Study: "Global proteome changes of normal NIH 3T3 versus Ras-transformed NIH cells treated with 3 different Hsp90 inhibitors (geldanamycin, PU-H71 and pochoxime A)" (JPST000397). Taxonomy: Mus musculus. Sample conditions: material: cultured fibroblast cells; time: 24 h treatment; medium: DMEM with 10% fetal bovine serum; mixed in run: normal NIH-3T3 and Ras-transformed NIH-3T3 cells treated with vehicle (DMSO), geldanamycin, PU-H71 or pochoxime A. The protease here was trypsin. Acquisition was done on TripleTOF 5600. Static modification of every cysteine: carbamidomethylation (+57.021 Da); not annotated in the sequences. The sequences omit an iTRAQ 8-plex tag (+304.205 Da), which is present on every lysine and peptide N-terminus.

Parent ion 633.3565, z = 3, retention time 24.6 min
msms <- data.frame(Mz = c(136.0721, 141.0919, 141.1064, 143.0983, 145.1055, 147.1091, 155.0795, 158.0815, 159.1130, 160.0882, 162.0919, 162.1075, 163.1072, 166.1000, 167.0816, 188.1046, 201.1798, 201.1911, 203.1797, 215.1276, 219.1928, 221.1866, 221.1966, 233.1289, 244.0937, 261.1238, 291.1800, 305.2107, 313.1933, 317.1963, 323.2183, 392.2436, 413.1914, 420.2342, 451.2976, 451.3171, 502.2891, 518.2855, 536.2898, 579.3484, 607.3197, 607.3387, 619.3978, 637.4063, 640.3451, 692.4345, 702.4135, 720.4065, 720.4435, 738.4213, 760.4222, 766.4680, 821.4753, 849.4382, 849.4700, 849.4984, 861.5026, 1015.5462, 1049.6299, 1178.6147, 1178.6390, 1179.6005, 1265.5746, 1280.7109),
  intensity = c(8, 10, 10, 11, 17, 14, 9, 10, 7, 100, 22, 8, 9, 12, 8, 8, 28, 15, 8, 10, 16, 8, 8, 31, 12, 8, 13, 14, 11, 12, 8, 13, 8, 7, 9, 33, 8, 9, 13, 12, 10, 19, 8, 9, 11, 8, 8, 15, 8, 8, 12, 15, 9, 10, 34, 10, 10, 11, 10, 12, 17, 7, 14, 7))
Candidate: SGSALEPSVESVK
Confidence: 99%
Not ruled out: -
Calculated mass: 1897.0618 Da; Matched intensity: 26%; Protein: Protein phosphatase 1B (Ppm1b, P36993); Protein positions: 91-103; Measured neutral mass: 1897.048 Da; Order taken from the database: G2-S3, P7-V9, S11-V12
Explained peaks: intact tag at 305.21; b_1+ at 392.24; y_1+ at 451.32; b_3-H2O+ at 518.29; b_3+ at 536.29; b_4+ at 607.34; y_3-H2O+ at 619.40; y_3+ at 637.41; b_5-H2O+ at 702.41; b_5+ at 720.41; y_4+ at 766.47; b_6+ at 849.47; b_8-H2O+ at 1015.55; y_7+ at 1049.63; y_8+ at 1178.64